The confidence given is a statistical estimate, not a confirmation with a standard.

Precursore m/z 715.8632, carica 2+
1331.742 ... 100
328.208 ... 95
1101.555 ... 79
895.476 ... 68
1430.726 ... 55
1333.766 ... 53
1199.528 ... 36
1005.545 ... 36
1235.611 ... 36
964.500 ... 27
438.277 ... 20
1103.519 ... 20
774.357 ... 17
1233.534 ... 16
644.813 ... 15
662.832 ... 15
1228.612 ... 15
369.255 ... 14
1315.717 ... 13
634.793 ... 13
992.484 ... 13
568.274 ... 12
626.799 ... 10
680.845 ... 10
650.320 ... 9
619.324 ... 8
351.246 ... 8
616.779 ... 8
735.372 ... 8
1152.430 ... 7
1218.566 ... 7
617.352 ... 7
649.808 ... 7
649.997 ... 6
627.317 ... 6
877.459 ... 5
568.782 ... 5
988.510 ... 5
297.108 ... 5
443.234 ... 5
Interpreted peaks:
328.208 y2
351.246 b3-H2O
369.255 b3
438.277 b4-H3PO4
443.234 y3
568.274 internal PQQVD
649.808 y10++
650.320 y10++ iso1
877.459 y7-H2O
895.476 y7
964.500 y8-H3PO4
1005.545 b9-H3PO4
1101.555 y9-H3PO4
1103.519 b9
1199.528 y9
1430.726 precursor
ID: K(+4)VHS(ph)PQQVDFR(+6)
Match probability: 99%
Theoretical neutral mass: 1429.7112 Da
Mass error: +0.4 ppm
Explained intensity: 56%
Cleavages seen: 6 of 10
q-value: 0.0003
Protein match: Myosin light chain kinase, smooth muscle (MYLK, Q15746)
Residues: 944-954
Organism: Homo sapiens
Residues whose order the peaks leave open: P5-V8, F10-R11

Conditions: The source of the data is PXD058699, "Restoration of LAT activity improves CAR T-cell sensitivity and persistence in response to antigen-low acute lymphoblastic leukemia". The sample derives from Homo sapiens. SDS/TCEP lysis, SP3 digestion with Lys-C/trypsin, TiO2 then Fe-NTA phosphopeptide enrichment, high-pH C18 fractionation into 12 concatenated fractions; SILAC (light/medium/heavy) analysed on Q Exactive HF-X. The peptides result from digestion with trypsin. Acquisition instrument: Q Exactive HF-X. Peaks come from MaxQuant's processed lists, in which most multiply charged fragments are given as 1+.